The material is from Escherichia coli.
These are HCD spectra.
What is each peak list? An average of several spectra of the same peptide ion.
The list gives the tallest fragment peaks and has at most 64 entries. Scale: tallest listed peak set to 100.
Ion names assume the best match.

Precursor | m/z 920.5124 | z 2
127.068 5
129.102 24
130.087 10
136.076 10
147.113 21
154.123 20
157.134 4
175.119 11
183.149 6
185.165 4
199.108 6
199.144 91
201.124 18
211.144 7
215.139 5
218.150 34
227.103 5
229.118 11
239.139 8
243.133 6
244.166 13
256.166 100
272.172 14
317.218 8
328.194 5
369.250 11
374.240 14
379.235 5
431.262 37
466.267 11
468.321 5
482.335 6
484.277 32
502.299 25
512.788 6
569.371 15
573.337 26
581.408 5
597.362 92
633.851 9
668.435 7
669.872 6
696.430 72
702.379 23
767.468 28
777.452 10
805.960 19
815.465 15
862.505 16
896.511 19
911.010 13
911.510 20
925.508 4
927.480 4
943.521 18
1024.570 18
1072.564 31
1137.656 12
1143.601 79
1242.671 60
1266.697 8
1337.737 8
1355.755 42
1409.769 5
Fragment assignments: 129.102: y1-H2O; 130.087: y1-NH3; 147.113: y1; 201.124: a2; 215.139: internal IE-CO; 218.150: y2; 229.118: b2; 243.133: internal IE; 317.218: y3; 374.240: y4; 431.262: y5; 502.299: y6; 573.337: y7; 669.872: b12++; 702.379: y8; 815.465: y9; 911.510: parent-H2O++; 925.508: y10-H2O; 943.521: y10; 1072.564: y11; 1143.601: y12; 1242.671: y13; 1337.737: y14-H2O; 1355.755: y14; 1409.769: b13
Putative IDs:
#1 DLGK(+71.04)LVAEQIEAAGGVAK	almost certain
Molecular formula: C80H138N22O27
Theoretical neutral mass: 1839.0102 Da
Explained intensity: 43%
Protein's organism: Escherichia coli